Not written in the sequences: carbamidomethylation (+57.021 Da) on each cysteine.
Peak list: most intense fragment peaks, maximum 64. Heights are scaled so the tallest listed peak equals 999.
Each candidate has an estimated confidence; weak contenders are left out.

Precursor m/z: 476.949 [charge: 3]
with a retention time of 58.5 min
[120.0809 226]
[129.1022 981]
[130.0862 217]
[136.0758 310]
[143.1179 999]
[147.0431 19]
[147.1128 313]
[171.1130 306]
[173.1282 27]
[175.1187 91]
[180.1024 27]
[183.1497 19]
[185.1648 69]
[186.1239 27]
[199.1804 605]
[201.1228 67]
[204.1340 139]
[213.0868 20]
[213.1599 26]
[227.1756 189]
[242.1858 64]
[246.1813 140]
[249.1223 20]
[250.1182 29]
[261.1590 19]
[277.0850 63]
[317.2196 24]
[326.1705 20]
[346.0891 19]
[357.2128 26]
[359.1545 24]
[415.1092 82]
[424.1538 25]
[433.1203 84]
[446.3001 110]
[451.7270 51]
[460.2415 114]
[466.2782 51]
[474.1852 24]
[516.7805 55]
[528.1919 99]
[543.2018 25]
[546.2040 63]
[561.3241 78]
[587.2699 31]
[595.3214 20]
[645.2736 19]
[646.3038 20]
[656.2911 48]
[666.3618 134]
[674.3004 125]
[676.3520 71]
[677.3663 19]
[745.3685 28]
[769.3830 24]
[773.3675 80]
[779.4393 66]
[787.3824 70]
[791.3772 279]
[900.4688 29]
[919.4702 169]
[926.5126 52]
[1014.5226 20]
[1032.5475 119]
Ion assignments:
mz,ion
129.1022,y1-H2O
130.0862,y1-NH3
143.1179,a2
147.1128,y1
171.1130,b2
173.1282,SL-CO internal
185.1648,VI-CO internal
199.1804,II-CO internal
201.1228,SL internal
213.1599,VI internal
227.1756,II internal
242.1858,LK internal
246.1813,y2
346.0891,DDD internal
357.2128,LKD internal
359.1545,KDD internal
433.1203,DDDS internal
446.3001,y4
451.7270,y8-NH3 2+
460.2415,y8 2+
474.1852,KDDD internal
516.7805,y9 2+
561.3241,y5
676.3520,y6
773.3675,y7-H2O
791.3772,y7
919.4702,y8
1032.5475,y9
Peptide: AVIILKDDDSLVK, probability 99%
Modified residues: none
Elemental formula: C64H113N15O21
Bond coverage: 9 of 12
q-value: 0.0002
Source protein: Large ribosomal subunit protein uL4 (rplD, P61070)
Location: 151-163
Organism: Treponema denticola
Stretches of unproven order: A1-V2, S10-L11

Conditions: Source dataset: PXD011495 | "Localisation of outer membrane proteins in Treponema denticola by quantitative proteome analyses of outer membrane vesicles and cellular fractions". The sample analysed here came from Treponema denticola ATCC 35405. Conditions of this sample: strain: ATCC 35405. For digestion, trypsin was used. The peptides were measured on Q Exactive.